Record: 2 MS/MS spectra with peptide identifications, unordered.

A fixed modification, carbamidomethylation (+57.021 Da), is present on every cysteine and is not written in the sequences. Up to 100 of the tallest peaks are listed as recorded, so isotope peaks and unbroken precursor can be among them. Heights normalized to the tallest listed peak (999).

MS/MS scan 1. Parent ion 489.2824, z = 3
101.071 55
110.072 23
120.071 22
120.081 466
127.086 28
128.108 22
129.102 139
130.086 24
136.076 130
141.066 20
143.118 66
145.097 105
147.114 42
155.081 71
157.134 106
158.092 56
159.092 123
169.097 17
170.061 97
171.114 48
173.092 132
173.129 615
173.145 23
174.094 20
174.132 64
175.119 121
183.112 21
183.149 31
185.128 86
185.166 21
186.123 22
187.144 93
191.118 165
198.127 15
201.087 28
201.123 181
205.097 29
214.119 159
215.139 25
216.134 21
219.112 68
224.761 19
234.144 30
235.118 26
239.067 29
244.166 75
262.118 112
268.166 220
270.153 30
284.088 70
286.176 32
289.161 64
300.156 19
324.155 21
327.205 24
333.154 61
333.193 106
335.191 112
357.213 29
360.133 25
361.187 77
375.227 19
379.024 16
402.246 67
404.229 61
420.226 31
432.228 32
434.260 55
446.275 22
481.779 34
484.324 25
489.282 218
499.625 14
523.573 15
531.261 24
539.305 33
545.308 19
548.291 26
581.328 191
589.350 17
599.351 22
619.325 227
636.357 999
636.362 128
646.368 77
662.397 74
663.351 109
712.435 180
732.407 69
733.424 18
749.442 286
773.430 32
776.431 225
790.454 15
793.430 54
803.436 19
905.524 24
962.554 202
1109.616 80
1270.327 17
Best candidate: ATIAFGGVLPHINR
Certainty: near certain, 99%
Modifications: none | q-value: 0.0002 | Measured neutral mass: 1464.825 Da | Stretches of unproven order: A1-T2, G7-V8
Identified fragments: {"175.119": "y1", "289.161": "y2", "402.246": "y3", "539.305": "y4", "270.153": "y4^2", "636.357": "y5", "749.442": "y6", "375.227": "y6^2", "905.524": "y8", "962.554": "y9", "481.779": "y9^2", "1109.616": "y10", "173.092": "b2", "286.176": "b3", "357.213": "b4", "158.092": "y1-NH3", "619.325": "y5-NH3", "155.081": "b2-H2O", "268.166": "b3-H2O", "145.097": "a2", "489.282": "prec^3", "157.134": "int(IA-CO)", "185.128": "int(IA)", "187.144": "int(TI-CO)", "191.118": "int(AF-CO)", "205.097": "int(FG)", "214.119": "int(GGV)", "215.139": "int(TI)", "219.112": "int(AF)", "235.118": "int(PH)", "262.118": "int(FGG)", "327.205": "int(GGVL)", "333.154": "int(AFGG)", "361.187": "int(FGGV)", "110.072": "immonium H", "120.081": "immonium F", "174.094": "b2+i"}

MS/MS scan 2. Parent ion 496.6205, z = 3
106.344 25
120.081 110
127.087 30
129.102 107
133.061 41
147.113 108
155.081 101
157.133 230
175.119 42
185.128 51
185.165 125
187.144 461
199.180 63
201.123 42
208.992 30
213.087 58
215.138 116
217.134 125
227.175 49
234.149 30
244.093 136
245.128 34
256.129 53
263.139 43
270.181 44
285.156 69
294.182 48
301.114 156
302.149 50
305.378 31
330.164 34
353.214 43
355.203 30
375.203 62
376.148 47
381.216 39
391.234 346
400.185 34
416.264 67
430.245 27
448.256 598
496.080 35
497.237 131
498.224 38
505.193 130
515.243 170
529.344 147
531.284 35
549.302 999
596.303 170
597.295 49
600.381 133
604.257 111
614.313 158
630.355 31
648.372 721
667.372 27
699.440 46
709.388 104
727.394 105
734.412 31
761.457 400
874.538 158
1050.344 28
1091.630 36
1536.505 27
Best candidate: TLDQGVLLVTGPFK
Certainty: near certain, 99%
Modifications: none | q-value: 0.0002 | Measured neutral mass: 1486.840 Da | Stretches of unproven order: T1-L2, Q4-G5
Identified fragments: {"147.113": "y1", "294.182": "y2", "391.234": "y3", "448.256": "y4", "549.302": "y5", "648.372": "y6", "761.457": "y7", "874.538": "y8", "215.138": "b2", "330.164": "b3", "515.243": "b5", "614.313": "b6", "727.394": "b7", "129.102": "y1-H2O", "430.245": "y4-H2O", "531.284": "y5-H2O", "630.355": "y6-H2O", "498.224": "b5-NH3", "596.303": "b6-H2O", "597.295": "b6-NH3", "709.388": "b7-H2O", "187.144": "a2", "127.087": "int(GP-CO)", "155.081": "int(GP)", "199.180": "int(LL-CO)", "201.123": "int(VT)", "217.134": "int(PF-CO)", "227.175": "int(LL)", "244.093": "int(DQ)", "245.128": "int(PF)", "256.129": "int(TGP)", "270.181": "int(GVL)", "285.156": "int(QGV)", "301.114": "int(DQG)", "302.149": "int(GPF)", "400.185": "int(DQGV)", "120.081": "immonium F"}

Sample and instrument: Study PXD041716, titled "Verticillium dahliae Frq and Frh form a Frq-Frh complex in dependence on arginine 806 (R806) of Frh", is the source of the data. The origin of the sample is Verticillium dahliae JR2. Mycelia grown 2 days in simulated xylem medium in light; GFP-trap pull-down; chloroform-methanol extraction; trypsin digestion with RapiGest; StageTip cleanup; LC-MS/MS on Q Exactive HF (HCD); MaxQuant/Perseus label-free analysis. Sample details: strain: JR2; material: mycelium; medium: simulated xylem medium; time: 2 days; extract: GFP pull-down eluate. Proteins were digested with trypsin. MS used: Q Exactive HF. The peak lists were processed by MaxQuant, which moves fragments of known charge to their 1+ m/z.